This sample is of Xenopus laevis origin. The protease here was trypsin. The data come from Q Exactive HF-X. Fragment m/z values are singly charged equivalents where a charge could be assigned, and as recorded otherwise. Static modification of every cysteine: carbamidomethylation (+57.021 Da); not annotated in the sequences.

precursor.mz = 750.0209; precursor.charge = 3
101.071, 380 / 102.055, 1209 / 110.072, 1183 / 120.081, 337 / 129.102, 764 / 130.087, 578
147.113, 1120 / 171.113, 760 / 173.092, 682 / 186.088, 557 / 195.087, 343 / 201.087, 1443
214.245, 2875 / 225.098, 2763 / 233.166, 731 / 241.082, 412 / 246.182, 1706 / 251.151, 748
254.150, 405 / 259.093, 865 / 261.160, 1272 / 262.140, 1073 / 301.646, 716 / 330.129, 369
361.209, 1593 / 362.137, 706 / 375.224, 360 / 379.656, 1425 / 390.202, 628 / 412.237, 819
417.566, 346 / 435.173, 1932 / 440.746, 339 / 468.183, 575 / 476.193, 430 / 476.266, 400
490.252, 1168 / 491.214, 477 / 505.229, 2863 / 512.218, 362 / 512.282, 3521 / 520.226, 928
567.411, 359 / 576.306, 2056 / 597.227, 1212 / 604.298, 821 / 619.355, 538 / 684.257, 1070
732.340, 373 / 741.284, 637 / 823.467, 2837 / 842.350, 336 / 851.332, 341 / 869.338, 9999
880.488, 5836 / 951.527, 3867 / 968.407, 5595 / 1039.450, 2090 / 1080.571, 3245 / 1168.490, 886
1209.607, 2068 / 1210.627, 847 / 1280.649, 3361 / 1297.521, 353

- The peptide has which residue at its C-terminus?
  It is lysine (K).

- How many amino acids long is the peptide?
  22 residues long.

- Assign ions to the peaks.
  101.071 = immonium Q; 102.055 = immonium E; 110.072 = immonium H; 129.102 = y1-H2O; 130.087 = y1-NH3; 147.113 = y1; 171.113 = VA internal; 173.092 = AE-CO internal; 186.088 = GQ internal; 195.087 = HG internal; 201.087 = AE internal; 225.098 = b2; 241.082 = EE-H2O internal; 251.151 = IH internal; 259.093 = EE internal; 262.140 = y2; 330.129 = AEE internal; 362.137 = b8-H2O^2; 375.224 = y3; 412.237 = y7^2; 435.173 = b9^2; 440.746 = y8^2; 468.183 = b5; 476.193 = b10-NH3^2; 476.266 = y9^2; 512.282 = y4; 520.226 = b11^2; 597.227 = b6; 684.257 = b7; 741.284 = b8; 823.467 = y7; 851.332 = b9-H2O; 869.338 = b9; 880.488 = y8; 951.527 = y9; 968.407 = b10; 1039.450 = b11; 1080.571 = y10; 1168.490 = b12; 1209.607 = y11; 1280.649 = y12; 1297.521 = b13

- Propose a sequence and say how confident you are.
  SHGGEESGQVAEEAGPTIHIDK (0.99)